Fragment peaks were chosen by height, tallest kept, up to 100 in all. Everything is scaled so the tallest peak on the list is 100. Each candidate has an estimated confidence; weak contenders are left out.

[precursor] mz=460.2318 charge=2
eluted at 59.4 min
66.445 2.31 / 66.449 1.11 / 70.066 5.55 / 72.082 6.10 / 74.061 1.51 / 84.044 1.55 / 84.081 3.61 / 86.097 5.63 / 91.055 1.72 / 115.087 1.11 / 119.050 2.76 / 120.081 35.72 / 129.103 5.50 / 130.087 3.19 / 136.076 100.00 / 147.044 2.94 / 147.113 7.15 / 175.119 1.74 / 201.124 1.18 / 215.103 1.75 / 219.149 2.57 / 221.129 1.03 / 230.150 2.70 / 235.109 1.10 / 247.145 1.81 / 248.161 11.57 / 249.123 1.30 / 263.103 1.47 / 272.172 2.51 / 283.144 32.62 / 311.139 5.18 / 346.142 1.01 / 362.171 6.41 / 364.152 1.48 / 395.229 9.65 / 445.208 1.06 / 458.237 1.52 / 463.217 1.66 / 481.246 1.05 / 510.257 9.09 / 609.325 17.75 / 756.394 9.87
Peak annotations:
m/z 72.08: imm(V)
m/z 74.06: imm(T)
m/z 84.08: imm(K-NH3)
m/z 120.08: imm(F)
m/z 129.10: y1-H2O
m/z 130.09: y1-NH3
m/z 136.08: imm(Y)
m/z 147.11: y1
m/z 215.10: int. VD
m/z 219.15: int. FV-CO
m/z 221.13: int. FT-CO
m/z 230.15: y2-H2O
m/z 235.11: int. DF-CO
m/z 247.15: int. FV
m/z 248.16: y2
m/z 249.12: int. FT
m/z 263.10: int. DF
m/z 283.14: a2
m/z 311.14: b2
m/z 346.14: int. DFT-H2O
m/z 362.17: int. FVD
m/z 364.15: int. DFT
m/z 395.23: y3
m/z 463.22: int. VDFT
m/z 510.26: y4
m/z 609.33: y5
m/z 756.39: y6
Suggested sequence: YFVDFTK
Chance of being right: 99%
Lower-ranked matches: none
Elemental formula: C46H62N8O12 | Precursor error: +0.4 ppm | Share of listed intensity explained: 89% | Cleavages seen: 6 of 6 | Protein's organism: Paracoccus denitrificans | Precursor neutral mass: 918.449 Da

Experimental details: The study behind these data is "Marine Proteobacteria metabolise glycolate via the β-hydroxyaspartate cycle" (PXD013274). Sample from Paracoccus denitrificans PD1222. Experimental condition: strain: PD1222; material: cells; time: mid-exponential phase; extract: SDS lysate, tryptic peptides (SP3). The proteins had been digested by trypsin. MS/MS acquired on Q Exactive.